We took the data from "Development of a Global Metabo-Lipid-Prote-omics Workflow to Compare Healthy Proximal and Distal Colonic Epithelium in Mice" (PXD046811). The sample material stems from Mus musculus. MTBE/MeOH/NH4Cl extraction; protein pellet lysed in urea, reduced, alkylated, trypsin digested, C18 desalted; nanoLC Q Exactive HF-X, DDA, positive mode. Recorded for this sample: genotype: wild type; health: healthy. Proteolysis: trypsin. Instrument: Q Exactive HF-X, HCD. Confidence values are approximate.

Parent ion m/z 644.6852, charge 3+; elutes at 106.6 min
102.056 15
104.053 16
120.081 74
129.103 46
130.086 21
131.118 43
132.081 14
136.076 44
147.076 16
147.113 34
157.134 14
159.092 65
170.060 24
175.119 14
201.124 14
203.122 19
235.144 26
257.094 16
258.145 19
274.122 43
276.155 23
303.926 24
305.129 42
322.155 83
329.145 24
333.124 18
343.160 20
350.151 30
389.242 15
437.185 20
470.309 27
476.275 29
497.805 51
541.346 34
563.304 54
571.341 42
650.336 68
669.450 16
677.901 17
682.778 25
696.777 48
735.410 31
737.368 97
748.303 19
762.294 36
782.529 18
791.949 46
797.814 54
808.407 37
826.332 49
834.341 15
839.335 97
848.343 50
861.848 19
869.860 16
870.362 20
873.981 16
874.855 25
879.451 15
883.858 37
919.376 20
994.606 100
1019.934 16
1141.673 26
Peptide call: WYLDNVFPDLKAPVVR
Conf.: 99%
Alternatives: none
Calculated monoisotopic mass: 1931.0305 Da
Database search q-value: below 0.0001
Source protein: Polypeptide N-acetylgalactosaminyltransferase 5 (Galnt5, Q8C102)
Protein's organism: Mus musculus
Residues the ladder does not order: W1-Y2, N5-V6, P8-D9, L10-K11, P13-V15
Assignments: 175.119 y1 | 470.309 y4 | 541.346 y5 | 782.529 y7 | 994.606 y9 | 497.805 y9^2 | 1141.673 y10 | 571.341 y10^2 | 677.901 y12^2 | 735.410 y13^2 | 791.949 y14^2 | 350.151 b2 | 322.155 a2 | 329.145 int DNV | 343.160 int LDN | 120.081 imm. F | 136.076 imm. Y | 159.092 imm. W